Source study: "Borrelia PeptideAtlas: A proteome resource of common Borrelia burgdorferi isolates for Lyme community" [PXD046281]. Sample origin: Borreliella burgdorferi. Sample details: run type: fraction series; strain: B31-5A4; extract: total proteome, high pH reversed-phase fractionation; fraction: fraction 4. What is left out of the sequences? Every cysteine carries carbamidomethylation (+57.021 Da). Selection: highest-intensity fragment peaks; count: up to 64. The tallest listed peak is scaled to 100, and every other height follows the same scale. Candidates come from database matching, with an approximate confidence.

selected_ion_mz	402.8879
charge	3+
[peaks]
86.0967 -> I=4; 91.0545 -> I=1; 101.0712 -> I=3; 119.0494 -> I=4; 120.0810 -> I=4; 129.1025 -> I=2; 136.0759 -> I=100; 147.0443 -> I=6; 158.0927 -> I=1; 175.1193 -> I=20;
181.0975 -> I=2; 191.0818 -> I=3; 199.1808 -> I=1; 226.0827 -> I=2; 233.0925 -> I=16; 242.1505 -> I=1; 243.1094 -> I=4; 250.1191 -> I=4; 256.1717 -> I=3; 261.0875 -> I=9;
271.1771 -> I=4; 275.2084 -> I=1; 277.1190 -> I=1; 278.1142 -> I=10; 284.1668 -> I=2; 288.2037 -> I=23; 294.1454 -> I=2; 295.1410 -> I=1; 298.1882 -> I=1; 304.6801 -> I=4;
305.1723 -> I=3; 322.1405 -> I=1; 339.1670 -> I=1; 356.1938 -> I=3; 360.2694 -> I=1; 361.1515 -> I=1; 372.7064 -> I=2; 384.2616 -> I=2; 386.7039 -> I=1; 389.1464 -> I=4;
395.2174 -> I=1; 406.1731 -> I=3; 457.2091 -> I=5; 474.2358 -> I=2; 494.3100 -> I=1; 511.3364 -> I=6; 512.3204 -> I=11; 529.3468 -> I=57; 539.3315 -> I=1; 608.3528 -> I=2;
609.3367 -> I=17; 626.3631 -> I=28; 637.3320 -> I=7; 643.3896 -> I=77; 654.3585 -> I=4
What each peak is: nothing assigned
Best match: none found